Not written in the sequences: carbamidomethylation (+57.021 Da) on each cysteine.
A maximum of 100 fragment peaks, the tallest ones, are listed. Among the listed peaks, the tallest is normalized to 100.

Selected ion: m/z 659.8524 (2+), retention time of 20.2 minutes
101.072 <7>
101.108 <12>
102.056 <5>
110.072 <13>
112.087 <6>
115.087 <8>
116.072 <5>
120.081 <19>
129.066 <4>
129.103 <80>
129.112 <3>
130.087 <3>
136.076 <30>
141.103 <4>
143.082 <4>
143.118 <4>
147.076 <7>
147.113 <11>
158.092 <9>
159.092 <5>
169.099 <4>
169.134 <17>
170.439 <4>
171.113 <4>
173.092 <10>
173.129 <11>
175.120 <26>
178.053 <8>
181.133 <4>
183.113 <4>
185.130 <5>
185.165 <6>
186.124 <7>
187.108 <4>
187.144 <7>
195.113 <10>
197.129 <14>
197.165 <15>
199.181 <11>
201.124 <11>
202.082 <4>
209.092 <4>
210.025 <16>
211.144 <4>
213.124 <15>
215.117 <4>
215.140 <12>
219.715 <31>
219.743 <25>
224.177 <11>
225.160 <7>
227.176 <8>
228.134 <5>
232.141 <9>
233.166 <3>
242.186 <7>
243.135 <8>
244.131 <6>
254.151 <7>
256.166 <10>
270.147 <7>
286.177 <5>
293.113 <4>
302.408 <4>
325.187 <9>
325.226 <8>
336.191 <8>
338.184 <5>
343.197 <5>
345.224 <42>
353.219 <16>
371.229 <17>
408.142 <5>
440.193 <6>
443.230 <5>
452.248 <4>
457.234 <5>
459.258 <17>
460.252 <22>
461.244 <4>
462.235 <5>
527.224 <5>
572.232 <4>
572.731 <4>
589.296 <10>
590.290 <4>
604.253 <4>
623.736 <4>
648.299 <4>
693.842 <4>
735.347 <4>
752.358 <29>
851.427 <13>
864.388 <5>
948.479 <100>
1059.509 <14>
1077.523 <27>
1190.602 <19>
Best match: KLEPVYEDLGR
P(correct): 0.99
Alternatives: -
Modifications: none; Monoisotopic mass: 1317.6929 Da; Bonds covered: 10 of 10; Taxon: Plasmodium falciparum; Observed mass: 1317.690 Da
Peak assignments: {"175.120": "y_1 +R", "232.141": "y_2 +G", "345.224": "y_3 +L", "460.252": "y_4 +D", "589.296": "y_5 +E", "752.358": "y_6 +Y", "851.427": "y_7 +V", "948.479": "y_8 +P", "1077.523": "y_9 +E", "1190.602": "y_10 +L", "242.186": "b_2 +KL", "371.229": "b_3 +E", "158.092": "y_1-17", "215.117": "y_2-17", "443.230": "y_4-17", "1059.509": "y_9-18", "224.177": "b_2-18", "225.160": "b_2-17", "353.219": "b_3-18", "101.108": "a_1", "143.118": "LG-28 internal", "169.134": "PV-28 internal", "171.113": "LG internal", "197.129": "PV internal", "215.140": "LE-28 internal", "243.135": "LE internal", "293.113": "YE internal", "408.142": "YED internal", "102.056": "E immonium", "112.087": "R-17 immonium", "129.112": "R immonium", "136.076": "Y immonium"}

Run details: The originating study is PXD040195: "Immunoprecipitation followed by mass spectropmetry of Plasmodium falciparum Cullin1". The sample was taken from Plasmodium falciparum 3D7. Conditions of this sample: material: parasite lysate (asexual erythrocytic stages); genotype: PfCullin-1 GFP knock-in; treatment: GFP-Trap immunoprecipitation; time: asynchronous culture; medium: RPMI 1640-albumax with human erythrocytes; extract: GFP-Trap eluate, in-gel tryptic digest. Digestion enzyme: trypsin. Instrument: Q Exactive HF (fragmentation by HCD).